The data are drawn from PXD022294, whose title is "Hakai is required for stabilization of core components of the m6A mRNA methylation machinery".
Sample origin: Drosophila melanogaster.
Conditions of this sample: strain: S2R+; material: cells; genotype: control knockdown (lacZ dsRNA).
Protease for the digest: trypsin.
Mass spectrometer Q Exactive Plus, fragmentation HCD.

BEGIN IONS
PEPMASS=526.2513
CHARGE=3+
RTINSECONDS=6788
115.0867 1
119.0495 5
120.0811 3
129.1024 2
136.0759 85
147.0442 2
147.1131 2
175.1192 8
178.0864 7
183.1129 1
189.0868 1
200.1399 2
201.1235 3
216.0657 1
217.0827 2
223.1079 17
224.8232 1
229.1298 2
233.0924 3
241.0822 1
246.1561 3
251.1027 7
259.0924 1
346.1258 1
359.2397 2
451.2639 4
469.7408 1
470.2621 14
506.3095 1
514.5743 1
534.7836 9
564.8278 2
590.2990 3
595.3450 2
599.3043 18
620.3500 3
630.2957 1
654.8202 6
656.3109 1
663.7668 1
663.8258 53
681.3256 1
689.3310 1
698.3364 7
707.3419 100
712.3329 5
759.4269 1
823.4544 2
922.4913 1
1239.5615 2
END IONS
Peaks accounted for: y(11)++ 707.3419, immonium Y 136.0759, y(10)++ 663.8258, y(9)++ 599.3043, a(2) 223.1079, y(7)++ 470.2621, y(8)++ 534.7836, y(1) 175.1192, b(2) 251.1027, y(11)-H2O++ 698.3364, y(10)-H2O++ 654.8202, b(2)-H2O 233.0924, y(5) 620.3500, y(9)-H2O++ 590.2990, immonium F 120.0811, y(2) 246.1561, internal-SE 217.0827, y(3) 359.2397, y(2)-NH3 229.1298, internal-SE-CO 189.0868, internal-EE 259.0924, y(4) 506.3095, internal-EE-H2O 241.0822, y(7)-NH3 922.4913, y(6)-NH3 759.4269, internal-SEE 346.1258
Leading candidate: YSEEEYRNFLAR
Reliability: 99%
Calculated mass: 1575.7318 Da
Precursor mass error: +0.2 ppm
Bonds covered: 10 of 11
Organism: Drosophila melanogaster
Neutral mass: 1575.732 Da
Residues whose order the peaks leave open: Y6-R7